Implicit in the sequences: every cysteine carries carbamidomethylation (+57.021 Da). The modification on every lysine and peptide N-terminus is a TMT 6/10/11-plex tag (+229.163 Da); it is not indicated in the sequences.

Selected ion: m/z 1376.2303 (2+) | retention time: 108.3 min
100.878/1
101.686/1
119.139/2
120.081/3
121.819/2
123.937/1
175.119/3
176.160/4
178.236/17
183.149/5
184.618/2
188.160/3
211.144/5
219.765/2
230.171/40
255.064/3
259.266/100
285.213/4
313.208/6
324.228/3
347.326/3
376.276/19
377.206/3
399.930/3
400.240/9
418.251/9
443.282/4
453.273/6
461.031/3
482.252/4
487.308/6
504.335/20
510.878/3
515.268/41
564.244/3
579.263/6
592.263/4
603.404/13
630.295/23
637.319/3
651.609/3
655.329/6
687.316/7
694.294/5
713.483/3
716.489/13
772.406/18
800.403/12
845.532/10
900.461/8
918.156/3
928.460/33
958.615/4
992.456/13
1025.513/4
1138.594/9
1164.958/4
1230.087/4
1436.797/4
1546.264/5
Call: M[Oxidation]SN[Deamidated]DGLQPLIESDFIEIVQK (prob. 95%)
Modifications: oxidation on M1 and deamidation on N3
Chemical formula: C116[13C]8H201N25[15N]2O40S
Calculated mass: 2750.4454 Da
Precursor mass error: +0.2 ppm
Intensity explained: 56%
Protein: D-3-phosphoglycerate dehydrogenase (serA, P35136)
Measured neutral mass: 2750.446 Da
Order not fixed by the main ion series: S2-N3, G5-Q7, P8-I10, E11-F14
Labelled peaks:
* 120.08 = imm F
* 230.17 = whole tag
* 324.23 = internal PLI
* 376.28 = y1
* 377.21 = b1
* 400.24 = b2-CH4SO
* 453.27 = internal PLIE
* 487.31 = y2-NH3
* 504.34 = y2
* 515.27 = b3-CH4SO
* 579.26 = b3
* 603.40 = y3
* 630.30 = b4-CH4SO
* 655.33 = internal PLIESD
* 687.32 = b5-CH4SO
* 694.29 = b4
* 716.49 = y4
* 800.40 = b6-CH4SO
* 845.53 = y5
* 928.46 = b7-CH4SO
* 958.62 = y6
* 992.46 = b7
* 1025.51 = b8-CH4SO
* 1138.59 = b9-CH4SO
* 1436.80 = y10

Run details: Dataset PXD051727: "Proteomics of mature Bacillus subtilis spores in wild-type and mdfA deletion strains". The sample analysed here came from Bacillus subtilis PY79. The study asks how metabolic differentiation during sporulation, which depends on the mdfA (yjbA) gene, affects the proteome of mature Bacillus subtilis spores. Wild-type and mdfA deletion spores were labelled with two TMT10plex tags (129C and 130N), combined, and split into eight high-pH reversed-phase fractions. Sample conditions: strain: PY79; material: mature spores; extract: high pH reversed-phase peptide fraction; fraction: 3. Digest: trypsin. Instrument | Orbitrap Fusion.